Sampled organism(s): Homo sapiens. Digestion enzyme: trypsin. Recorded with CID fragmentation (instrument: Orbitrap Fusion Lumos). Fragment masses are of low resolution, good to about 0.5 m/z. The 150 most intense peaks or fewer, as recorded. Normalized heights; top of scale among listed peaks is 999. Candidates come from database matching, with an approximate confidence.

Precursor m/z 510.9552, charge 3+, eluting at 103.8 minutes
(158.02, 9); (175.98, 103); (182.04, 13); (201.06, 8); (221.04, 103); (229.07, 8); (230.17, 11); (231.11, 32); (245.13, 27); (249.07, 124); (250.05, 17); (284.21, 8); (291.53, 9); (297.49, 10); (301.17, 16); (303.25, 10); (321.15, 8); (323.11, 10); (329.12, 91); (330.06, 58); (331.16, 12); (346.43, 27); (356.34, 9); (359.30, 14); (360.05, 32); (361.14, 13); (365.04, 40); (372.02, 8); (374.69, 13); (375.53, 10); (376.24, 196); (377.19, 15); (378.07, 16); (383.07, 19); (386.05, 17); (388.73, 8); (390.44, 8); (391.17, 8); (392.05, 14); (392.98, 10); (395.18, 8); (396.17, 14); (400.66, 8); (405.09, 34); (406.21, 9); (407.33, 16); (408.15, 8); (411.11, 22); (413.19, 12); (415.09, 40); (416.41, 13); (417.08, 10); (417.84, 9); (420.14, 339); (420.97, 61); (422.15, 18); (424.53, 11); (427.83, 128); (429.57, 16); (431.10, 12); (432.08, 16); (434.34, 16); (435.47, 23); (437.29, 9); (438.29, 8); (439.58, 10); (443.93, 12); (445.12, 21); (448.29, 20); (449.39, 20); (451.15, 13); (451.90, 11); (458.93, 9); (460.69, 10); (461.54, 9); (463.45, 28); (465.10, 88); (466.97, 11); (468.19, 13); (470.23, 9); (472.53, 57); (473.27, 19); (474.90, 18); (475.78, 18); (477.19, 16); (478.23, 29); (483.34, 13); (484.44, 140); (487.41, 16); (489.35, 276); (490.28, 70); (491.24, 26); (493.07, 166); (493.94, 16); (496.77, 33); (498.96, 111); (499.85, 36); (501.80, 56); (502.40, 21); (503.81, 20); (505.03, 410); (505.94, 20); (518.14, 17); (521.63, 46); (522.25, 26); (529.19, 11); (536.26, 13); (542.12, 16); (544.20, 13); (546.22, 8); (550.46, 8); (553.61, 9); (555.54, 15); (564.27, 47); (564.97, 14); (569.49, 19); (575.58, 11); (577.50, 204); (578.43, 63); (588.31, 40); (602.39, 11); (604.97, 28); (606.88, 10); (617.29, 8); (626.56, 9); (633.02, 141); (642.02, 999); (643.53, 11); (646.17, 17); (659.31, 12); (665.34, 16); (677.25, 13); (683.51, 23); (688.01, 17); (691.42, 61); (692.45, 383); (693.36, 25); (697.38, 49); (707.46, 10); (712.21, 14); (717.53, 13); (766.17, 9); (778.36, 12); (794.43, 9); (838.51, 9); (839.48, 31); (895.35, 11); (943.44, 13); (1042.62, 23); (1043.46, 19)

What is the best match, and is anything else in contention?
FTEWLHEVLK[+229.1629]
Est. probability: 0.99

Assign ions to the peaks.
[(376.24, "y1+"), (489.35, "y2+"), (245.13, "y2++"), (588.31, "y3+"), (427.83, "y5++"), (484.44, "y6++"), (577.50, "y7++"), (642.02, "y8++"), (692.45, "y9++"), (249.07, "b2+"), (564.27, "b4+"), (1042.62, "b8+"), (633.02, "y8-H2O++"), (231.11, "b2-H2O+"), (360.05, "b3-H2O+"), (221.04, "a2+"), (505.03, "parent-H2O+++"), (377.19, "y1+ M+1"), (490.28, "y2+ M+1"), (1043.46, "b8+ M+1")]

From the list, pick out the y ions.
y1, y2, y3, y5, y6, y7, y8 and y9.

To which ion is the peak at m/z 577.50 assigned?
m/z 577.50 represents y7++, namely the last 7 residues (WLHEVLK), charge 2+.

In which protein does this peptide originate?
Transcriptional regulator QRICH1 (QRICH1, Q2TAL8), residues 577 to 586.

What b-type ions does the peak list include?
b2, b4 and b8.